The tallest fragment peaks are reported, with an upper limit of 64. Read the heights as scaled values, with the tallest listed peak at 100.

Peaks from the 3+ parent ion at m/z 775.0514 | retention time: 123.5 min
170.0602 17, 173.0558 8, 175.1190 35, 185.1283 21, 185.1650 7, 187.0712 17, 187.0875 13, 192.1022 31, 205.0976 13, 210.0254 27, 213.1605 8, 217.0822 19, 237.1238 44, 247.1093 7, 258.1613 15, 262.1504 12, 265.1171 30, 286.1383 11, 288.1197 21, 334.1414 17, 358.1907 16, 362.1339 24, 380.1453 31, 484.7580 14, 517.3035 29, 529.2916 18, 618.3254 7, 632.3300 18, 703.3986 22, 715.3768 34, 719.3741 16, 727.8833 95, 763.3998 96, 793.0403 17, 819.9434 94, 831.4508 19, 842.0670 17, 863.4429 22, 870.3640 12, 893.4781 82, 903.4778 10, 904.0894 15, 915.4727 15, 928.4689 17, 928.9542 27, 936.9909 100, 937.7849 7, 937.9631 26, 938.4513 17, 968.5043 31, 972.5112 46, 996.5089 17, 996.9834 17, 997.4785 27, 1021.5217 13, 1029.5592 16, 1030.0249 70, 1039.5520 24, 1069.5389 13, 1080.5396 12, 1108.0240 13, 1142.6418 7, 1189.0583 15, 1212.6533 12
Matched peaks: 936.9909 -> y16++, 763.3998 -> y13++, 727.8833 -> y12++, 819.9434 -> y14++, 893.4781 -> y15++, 1030.0249 -> y18++, 972.5112 -> y17++, 237.1238 -> a2, 175.1190 -> y1, 380.1453 -> b3, 265.1171 -> b2, 517.3035 -> y3, 362.1339 -> b3-H2O, 185.1283 -> internal LA, 288.1197 -> internal TDA, 217.0822 -> internal TD, 632.3300 -> y4, 187.0712 -> internal DA, 928.4689 -> y16-NH3++, 719.3741 -> y12-NH3++, 1021.5217 -> y18-NH3++, 1080.5396 -> y19++, 247.1093 -> b2-H2O
Best hit: YTDASFLAPNLQAALDDWRR
Confidence: 99%
Precursor error: -3.0 ppm; Share of listed intensity explained: 58%; Bonds covered: 11 of 19; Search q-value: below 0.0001; Measured neutral mass: 2322.132 Da; Residues the ladder does not order: P9-D16, W18-R19

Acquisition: Enzyme: trypsin. The experiment used Q Exactive as its mass spectrometer.